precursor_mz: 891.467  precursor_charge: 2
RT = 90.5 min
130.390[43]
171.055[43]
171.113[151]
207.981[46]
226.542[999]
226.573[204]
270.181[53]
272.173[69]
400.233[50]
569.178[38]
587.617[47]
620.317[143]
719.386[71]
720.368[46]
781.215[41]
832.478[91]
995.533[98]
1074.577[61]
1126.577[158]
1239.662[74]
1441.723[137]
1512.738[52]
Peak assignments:
1126.577: y9+
171.113: b2+
620.317: y5+
1441.723: y12+
995.533: y8+
832.478: y7+
1239.662: y10+
719.386: y6+
272.173: y2+
270.181: b3+
1512.738: y13+
Hits: {"AVVASDIMYIVGQYPR": "99%"}
Modifications: none
Monoisotopic mass: 1780.9182 Da
Share of listed intensity explained: 40%
Bond coverage: 10 of 15
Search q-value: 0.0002
Measured neutral mass: 1780.919 Da
Order not shown by the fragments: A1-V2, S5-D6, G12-Y14, P15-R16

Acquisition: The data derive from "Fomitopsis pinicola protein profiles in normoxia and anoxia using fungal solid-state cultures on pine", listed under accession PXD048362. Organism of origin: Fomitopsis pinicola. Digestion was done with trypsin. Instrument = Orbitrap Exploris 480.